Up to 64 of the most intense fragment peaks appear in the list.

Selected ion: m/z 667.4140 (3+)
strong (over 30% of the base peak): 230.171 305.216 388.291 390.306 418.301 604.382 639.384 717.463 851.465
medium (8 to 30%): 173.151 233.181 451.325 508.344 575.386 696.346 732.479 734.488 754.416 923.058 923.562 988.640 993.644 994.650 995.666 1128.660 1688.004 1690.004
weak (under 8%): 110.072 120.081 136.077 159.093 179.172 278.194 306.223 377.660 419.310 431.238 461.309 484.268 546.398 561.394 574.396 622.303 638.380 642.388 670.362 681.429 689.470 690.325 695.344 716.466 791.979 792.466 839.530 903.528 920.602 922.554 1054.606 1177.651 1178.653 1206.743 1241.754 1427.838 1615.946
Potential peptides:
* (tmtpro)-LWLK(tmtpro)PDMGK(tmtpro) (prob. 99%)
Mods: a TMTpro tag on the N-terminus, a TMTpro tag on K4 and a TMTpro tag on K9
Error: +4.6 ppm
Intensity explained: 54%
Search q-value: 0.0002
From protein: Rabphilin-3A (Rph3a, P47708)
Taxon: Mus musculus
Precursor neutral mass: 1999.220 Da
Residues the ladder does not order: none
Matched peaks:
y1	451.325
y2	508.344
y3	639.384
y4	754.416
y5	851.465
y6²⁺	642.388
y8²⁺	791.979
b1	418.301
b2	604.382
b3	717.463
b4²⁺	575.386
b6²⁺	681.429
a1	390.306
a3	689.470
int(LK(tmtpro))	546.398
int(WLK(tmtpro))	732.479
imm. W	159.093
tag ion	305.216

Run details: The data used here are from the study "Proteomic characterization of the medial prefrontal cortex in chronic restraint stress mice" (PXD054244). The sample is from Mus musculus. Sample conditions: material: medial prefrontal cortex. Protein cleavage by trypsin. Instrument for these spectra: Orbitrap Fusion Lumos.